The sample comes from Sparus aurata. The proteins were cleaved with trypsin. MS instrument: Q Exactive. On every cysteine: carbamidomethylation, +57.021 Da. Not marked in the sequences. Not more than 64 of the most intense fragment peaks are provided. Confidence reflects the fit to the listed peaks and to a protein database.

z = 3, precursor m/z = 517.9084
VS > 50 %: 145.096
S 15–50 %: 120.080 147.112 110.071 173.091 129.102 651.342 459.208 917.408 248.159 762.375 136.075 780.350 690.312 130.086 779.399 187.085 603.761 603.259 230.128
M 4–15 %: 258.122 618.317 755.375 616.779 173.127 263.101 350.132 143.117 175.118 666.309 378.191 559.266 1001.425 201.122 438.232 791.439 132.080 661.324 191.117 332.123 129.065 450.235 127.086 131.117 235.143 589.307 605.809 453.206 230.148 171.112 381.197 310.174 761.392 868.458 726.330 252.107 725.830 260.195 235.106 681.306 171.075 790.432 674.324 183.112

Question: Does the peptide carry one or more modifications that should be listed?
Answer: Nope.

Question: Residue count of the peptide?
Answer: Residue count: 14.

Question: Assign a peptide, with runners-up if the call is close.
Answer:
1. TAFDSIHNSEAMTK, very strong

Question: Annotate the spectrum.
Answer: 110.071: Imm-H | 120.080: Imm-F | 129.102: y1-H2O | 130.086: y1-NH3 | 145.096: a2 | 147.112: y1 | 173.091: b2 | 173.127: internal-SI-CO | 183.112: internal-SI-H2O | 201.122: internal-SI | 230.148: y2-H2O | 235.106: internal-FD-CO | 248.159: y2 | 252.107: internal-HN | 263.101: internal-FD | 332.123: internal-EAM | 350.132: internal-FDS | 450.235: y4 | 453.206: internal-DSIH | 459.208: y8(2+) | 559.266: y10(2+) | 616.779: y11(2+) | 666.309: y6 | 681.306: y12-H2O(2+) | 690.312: y12(2+) | 725.830: y13(2+) | 726.330: y13(2+) 13C | 780.350: y7 | 917.408: y8

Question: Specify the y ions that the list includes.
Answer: y1, y2, y4, y6, y7, y8, y10, y11, y12 and y13.

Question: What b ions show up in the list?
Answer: b2.

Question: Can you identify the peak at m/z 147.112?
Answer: The signal at m/z 147.112 corresponds to y1, namely the last residue (K), charge 1+.

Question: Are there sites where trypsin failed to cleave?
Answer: Zero.